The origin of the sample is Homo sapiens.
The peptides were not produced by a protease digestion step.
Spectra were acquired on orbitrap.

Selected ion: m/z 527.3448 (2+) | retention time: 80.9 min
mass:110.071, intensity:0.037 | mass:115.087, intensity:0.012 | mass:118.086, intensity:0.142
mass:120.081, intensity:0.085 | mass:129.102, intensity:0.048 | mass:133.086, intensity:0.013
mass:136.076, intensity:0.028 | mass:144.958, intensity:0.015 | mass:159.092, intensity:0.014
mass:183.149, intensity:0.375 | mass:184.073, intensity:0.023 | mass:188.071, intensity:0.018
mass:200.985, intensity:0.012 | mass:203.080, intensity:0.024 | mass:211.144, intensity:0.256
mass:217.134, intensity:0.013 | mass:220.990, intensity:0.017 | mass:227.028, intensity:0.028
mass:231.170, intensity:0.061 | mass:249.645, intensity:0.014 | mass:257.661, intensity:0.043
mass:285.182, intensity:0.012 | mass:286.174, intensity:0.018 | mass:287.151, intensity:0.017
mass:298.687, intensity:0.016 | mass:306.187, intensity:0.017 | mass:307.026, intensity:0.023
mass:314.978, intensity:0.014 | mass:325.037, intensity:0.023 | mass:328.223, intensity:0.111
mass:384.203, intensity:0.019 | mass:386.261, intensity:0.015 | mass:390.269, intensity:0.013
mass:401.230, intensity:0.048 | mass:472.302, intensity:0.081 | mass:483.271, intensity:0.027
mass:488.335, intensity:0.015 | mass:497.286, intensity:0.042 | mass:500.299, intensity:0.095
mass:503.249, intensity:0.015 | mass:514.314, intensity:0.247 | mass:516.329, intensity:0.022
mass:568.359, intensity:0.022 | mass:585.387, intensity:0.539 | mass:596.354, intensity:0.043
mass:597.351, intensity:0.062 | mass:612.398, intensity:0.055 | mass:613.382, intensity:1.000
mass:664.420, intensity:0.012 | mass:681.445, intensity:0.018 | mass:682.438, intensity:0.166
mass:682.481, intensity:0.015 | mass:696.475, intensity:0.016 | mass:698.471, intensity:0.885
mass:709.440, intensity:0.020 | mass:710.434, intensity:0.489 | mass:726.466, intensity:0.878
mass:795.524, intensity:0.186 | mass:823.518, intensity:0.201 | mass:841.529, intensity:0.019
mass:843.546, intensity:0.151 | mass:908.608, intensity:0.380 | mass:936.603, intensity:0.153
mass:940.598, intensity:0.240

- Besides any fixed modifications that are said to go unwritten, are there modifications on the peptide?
  Modifications to report: none.

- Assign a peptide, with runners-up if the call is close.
  LPFRVIPLV (0.99)

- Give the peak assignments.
  y1 = 118.086, immonium F = 120.081, a2 = 183.149, b2 = 211.144, y2 = 231.170, b4^2 = 257.661, y3 = 328.223, internal PFR = 401.230, b4-17 = 497.286, internal PFRV = 500.299, b4 = 514.314, internal FRVI = 516.329, a5 = 585.387, b5-17 = 596.354, b5 = 613.382, y6 = 696.475, a6 = 698.471, b6-17 = 709.440, internal PFRVIP = 710.434, b6 = 726.466, a7 = 795.524, b7 = 823.518, y7 = 843.546, a8 = 908.608, b8 = 936.603, y8 = 940.598

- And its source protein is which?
  AP-2 complex subunit mu (AP2M1, Q96CW1), residues 285 to 293.

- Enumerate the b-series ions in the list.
  b2, b4, b5, b6, b7 and b8.

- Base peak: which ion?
  It is b5 at m/z 613.382: the first 5 residues (LPFRV), charge 1+.